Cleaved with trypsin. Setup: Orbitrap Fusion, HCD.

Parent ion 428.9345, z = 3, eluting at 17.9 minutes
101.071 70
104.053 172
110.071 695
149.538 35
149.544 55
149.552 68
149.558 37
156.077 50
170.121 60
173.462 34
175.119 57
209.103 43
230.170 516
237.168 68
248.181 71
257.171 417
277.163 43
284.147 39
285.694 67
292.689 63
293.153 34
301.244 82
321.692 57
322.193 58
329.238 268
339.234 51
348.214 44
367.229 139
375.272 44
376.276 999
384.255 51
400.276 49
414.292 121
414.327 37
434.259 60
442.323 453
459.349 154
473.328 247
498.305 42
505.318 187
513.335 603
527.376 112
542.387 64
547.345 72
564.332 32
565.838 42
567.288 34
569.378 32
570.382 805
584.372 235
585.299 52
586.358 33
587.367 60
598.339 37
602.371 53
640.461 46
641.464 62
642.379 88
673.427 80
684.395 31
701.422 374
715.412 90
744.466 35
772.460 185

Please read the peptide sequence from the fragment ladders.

The precursor at m/z 428.9345 with charge 3+ has a neutral mass of 1283.782 Da.

y series, C-terminal end first, starting from the mass of water plus a proton (19.018):
y1 376.276: +357.258 = K(+229.16)
y2 513.335: +137.059 = H
y3 584.372: +71.037 = A
y4 715.412: +131.040 = M
Final y -> MH+: 569.38 = unidentified residues

From a start of one proton (1.007), the b ions read from the N-terminal end:
b1 329.238: +328.231 = V with the terminal +229.16
b2 442.323: +113.085 = L/I
b3 570.382: +128.059 = Q
b4 701.422: +131.040 = M
b5 772.460: +71.038 = A
From: last b ion; to: whole peptide (MH+ - H2O); difference: 494.32 = a gap (could be H + K(+229.16), in either order)

Sequence matched: (+229.16)-VIQMAHK(+229.16) (theoretical mass 1283.779 Da). Telling L from I takes more than these masses.

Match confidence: firm, 99%
What each peak is: {"376.276": "y(1)", "513.335": "y(2)", "257.171": "y(2)++", "584.372": "y(3)", "292.689": "y(3)++", "715.412": "y(4)", "329.238": "b(1)", "442.323": "b(2)", "570.382": "b(3)", "701.422": "b(4)", "772.460": "b(5)", "684.395": "b(4)-NH3", "301.244": "a(1)", "414.327": "a(2)", "542.387": "a(3)", "673.427": "a(4)", "744.466": "a(5)", "209.103": "AH internal", "101.071": "Q immonium", "104.053": "M immonium", "110.071": "H immonium", "230.170": "tag ion"}